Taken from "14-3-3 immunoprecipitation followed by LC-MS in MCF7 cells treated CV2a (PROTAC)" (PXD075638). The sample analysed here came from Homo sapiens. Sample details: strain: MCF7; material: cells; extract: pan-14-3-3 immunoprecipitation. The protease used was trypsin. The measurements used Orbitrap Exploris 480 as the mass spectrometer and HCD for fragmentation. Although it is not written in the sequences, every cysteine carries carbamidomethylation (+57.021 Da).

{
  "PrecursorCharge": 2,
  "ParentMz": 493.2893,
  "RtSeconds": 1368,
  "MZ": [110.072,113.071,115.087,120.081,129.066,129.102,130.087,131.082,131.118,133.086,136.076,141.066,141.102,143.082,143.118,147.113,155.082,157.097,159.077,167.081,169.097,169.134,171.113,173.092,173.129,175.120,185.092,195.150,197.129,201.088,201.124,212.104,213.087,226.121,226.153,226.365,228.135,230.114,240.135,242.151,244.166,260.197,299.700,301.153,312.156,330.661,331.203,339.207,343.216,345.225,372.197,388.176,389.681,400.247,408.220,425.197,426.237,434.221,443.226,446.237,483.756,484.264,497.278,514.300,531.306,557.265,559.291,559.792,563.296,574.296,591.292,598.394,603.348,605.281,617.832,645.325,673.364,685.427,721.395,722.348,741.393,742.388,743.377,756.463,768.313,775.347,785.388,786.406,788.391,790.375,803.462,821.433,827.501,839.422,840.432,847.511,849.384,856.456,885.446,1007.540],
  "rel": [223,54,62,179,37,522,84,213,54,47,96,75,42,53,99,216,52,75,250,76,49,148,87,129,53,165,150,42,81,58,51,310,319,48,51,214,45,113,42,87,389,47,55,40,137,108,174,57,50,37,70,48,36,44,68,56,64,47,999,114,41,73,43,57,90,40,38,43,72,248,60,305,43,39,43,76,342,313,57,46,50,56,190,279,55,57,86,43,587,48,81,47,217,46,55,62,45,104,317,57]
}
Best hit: ASAASPAVALK - 99%
Theoretical neutral mass: 984.5604 Da
Precursor error: +3.7 ppm
Matched intensity: 27%
Protein match: Ligand of Numb protein X 2 (LNX2, Q8N448)
Protein positions: 541-551
Neutral mass: 984.564 Da
Order not shown by the fragments: A1-S2, P6-A9
Ion assignments: 129.102 [y1-H2O]; 130.087 [y1-NH3]; 131.082 [a2]; 141.066 [b2-H2O]; 147.113 [y1]; 159.077 [b2]; 212.104 [b3-H2O]; 230.114 [b3]; 242.151 [internal AVA]; 260.197 [y2]; 299.700 [y6²⁺]; 301.153 [b4]; 343.216 [y7²⁺]; 598.394 [y6]; 685.427 [y7]; 756.463 [y8]; 827.501 [y9]
Probable second peptide in the scan: VPDVQDGVR (2+, m/z 492.76): 175.120 [y1]; 197.129 [b2]; 312.156 [b3]; 446.237 [y4]; 574.296 [y5]; 673.364 [y6]; 788.391 [y7]; 885.446 [y8]